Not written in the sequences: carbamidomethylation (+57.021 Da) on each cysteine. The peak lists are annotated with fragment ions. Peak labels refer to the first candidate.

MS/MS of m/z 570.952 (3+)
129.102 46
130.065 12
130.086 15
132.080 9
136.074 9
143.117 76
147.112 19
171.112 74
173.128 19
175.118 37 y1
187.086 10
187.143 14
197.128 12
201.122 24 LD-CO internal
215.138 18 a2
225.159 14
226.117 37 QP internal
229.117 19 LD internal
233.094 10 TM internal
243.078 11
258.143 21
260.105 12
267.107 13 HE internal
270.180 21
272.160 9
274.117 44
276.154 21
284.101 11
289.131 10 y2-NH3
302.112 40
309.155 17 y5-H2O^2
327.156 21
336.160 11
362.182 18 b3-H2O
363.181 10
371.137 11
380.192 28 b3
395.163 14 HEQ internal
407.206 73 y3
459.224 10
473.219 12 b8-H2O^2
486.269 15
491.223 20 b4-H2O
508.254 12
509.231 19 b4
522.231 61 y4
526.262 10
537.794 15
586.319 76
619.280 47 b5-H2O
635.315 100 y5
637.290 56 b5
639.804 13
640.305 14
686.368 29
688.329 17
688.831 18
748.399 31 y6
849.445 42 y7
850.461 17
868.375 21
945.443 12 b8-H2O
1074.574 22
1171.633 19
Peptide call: EIHEQPQTILDTMR
Confidence: 99%
Other possibilities: nothing close
Modified residues: none; Molecular formula: C72H119N21O25S; Calculated monoisotopic mass: 1709.8407 Da; Cleavages seen: 9 of 13; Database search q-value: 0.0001; Taxon: Nitrospira moscoviensis; Order not fixed by the main ion series: E1-H3, P6-Q7, T12-M13
Another precursor seems to contribute: GLVAVTPPYKPALEEK, 3+, precursor 571.32. Ions: y1 147.112, b2 171.112, b3 270.180, y2 276.154, y6 686.368, y9 1074.574, y10 1171.633

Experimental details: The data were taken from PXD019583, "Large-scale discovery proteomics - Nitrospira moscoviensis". The sample was taken from Nitrospira moscoviensis. Enzyme: trypsin. The peptides were measured on Q Exactive.